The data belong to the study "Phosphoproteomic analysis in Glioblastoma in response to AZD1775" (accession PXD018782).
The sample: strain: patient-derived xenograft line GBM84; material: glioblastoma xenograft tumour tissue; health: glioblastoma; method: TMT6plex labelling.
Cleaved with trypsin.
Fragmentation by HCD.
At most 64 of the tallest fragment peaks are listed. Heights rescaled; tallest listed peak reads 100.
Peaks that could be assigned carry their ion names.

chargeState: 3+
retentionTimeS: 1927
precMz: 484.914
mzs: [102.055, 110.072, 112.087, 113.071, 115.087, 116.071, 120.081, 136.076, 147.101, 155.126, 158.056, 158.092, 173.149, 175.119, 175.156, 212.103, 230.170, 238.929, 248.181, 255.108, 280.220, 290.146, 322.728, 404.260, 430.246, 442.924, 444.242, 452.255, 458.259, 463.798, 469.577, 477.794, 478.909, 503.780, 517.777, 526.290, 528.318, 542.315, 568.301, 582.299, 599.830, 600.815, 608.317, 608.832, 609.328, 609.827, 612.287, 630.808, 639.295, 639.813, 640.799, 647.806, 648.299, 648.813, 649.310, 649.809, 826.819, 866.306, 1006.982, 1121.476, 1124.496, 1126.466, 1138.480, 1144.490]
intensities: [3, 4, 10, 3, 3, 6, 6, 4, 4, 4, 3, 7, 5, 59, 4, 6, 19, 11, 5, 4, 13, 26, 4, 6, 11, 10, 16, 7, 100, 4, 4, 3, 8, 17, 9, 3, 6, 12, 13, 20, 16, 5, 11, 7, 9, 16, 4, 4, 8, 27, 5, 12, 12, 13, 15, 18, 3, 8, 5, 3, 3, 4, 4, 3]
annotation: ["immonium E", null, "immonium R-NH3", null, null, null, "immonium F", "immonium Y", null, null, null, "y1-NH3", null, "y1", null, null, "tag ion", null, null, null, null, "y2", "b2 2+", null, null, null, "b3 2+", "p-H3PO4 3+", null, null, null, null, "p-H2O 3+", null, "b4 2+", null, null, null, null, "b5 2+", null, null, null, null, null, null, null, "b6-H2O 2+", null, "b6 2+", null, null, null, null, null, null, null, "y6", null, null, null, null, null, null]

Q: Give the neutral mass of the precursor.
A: 1451.720 Da, the result of (m/z minus 1.00728) times 3.

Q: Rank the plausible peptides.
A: [TMT6plex]-K[TMT6plex]GY[Phospho]FEDR (confidence 0.99)

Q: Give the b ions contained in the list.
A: b2, b3, b4, b5 and b6.

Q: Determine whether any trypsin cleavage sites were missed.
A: 1, after K1.

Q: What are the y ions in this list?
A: y1, y2 and y6.

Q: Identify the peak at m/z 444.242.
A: The m/z 444.242 peak is b3 2+, meaning the first 3 residues (KGY), charge 2+.